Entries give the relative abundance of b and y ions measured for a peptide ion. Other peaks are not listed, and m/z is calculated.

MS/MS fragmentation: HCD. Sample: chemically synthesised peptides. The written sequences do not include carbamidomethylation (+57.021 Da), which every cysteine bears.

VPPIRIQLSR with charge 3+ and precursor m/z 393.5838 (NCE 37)
175.1190 14 y1
197.1284 4 b2
262.1510 2 y2
375.2350 2 y3
386.7430 4 y6^2+
443.2851 10 y7^2+
491.8115 100 y8^2+
503.2936 6 y4
540.3378 10 y9^2+
616.3777 11 y5

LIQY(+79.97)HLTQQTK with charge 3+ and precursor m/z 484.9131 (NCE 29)
147.1128 18 y1
227.1754 22 b2
248.1605 20 y2
376.2191 4 y3
428.2378 13 y7^2+
504.2776 10 y4
549.7526 41 y8^2+
613.7819 96 y9^2+
670.3239 100 y10^2+
718.4094 22 y6
735.3226 8 b5
855.4683 21 y7
1098.4979 10 y8

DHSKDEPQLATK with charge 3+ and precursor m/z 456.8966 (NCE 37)
147.1128 53 y1
234.6137 5 b4^2+
248.1605 47 y2
253.0931 100 b2
292.1272 8 b5^2+
319.1976 36 y3
329.2001 16 y6^2+
340.1252 22 b3
356.6485 5 b6^2+
405.1748 11 b7^2+
432.2816 35 y4
468.2201 9 b4
469.2041 13 b8^2+
515.2824 3 y9^2+
525.7462 3 b9^2+
560.3402 9 y5
583.2471 14 b5
657.3930 28 y6
712.2897 15 b6
809.3424 1 b7
901.4625 5 y8
937.4010 4 b8

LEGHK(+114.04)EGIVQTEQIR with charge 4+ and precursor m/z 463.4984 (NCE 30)
175.1190 40 y1
243.1339 33 b2
288.2030 25 y2
323.6796 4 y5^2+
416.2616 100 y3
433.2118 9 b7^2+
436.2299 3 b11^3+
437.2143 10 b4
489.7538 29 b8^2+
539.2880 25 b9^2+
545.3042 66 y4
603.3173 7 b10^2+
646.3519 96 y5
679.3522 7 b5
774.4105 15 y6
808.3948 8 b6
865.4163 20 b7
978.5003 24 b8
1077.5687 4 b9

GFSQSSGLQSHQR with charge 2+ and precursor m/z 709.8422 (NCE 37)
175.1190 18 y1
205.0972 39 b2
292.1292 10 b3
303.1775 20 y2
413.2199 2 y7^2+
440.2365 18 y3
456.7359 4 y8^2+
500.2520 6 y9^2+
507.2198 2 b5
527.2685 34 y4
607.7972 2 y11^2+
655.3270 31 y5
768.4111 15 y6
825.4326 49 y7
912.4646 64 y8
999.4966 100 y9
1127.5552 13 y10
1214.5873 19 y11

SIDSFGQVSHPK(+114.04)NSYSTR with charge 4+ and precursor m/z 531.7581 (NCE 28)
201.1234 22 b2
316.1503 5 b3
363.1987 7 y3
403.1823 2 b4
506.5867 2 y12^3+
525.5939 3 y13^3+
526.2620 5 y4
533.7675 17 y8^2+
574.6166 19 y14^3+
602.2969 7 y9^2+
603.6273 3 y15^3+
613.2940 4 y5
641.9697 6 y16^3+
645.8129 30 y10^2+
695.3471 42 y11^2+
727.3369 4 y6
735.3308 1 b7
759.3764 14 y12^2+
787.8871 100 y13^2+
861.4213 27 y14^2+
1066.5276 12 y8

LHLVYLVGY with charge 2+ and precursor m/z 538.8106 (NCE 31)
182.0812 66 y1
239.1026 100 y2
251.1503 14 b2
338.1711 14 y3
364.2343 16 b3
463.3027 13 b4
626.3661 30 b5
739.4501 59 b6
838.5186 23 b7
895.5400 13 b8

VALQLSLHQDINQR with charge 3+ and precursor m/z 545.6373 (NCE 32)
171.1128 67 b2
175.1190 18 y1
284.1969 10 b3
303.1775 5 y2
417.2205 13 y3
455.7281 59 y7^2+
512.2701 13 y8^2+
530.3045 29 y4
555.7861 43 y9^2+
612.3282 100 y10^2+
645.3315 28 y5
676.3575 37 y11^2+
732.8995 76 y12^2+
768.4181 54 y13^2+
773.3900 66 y6
910.4490 55 y7
1023.5330 22 y8
1110.5651 31 y9
1223.6492 15 y10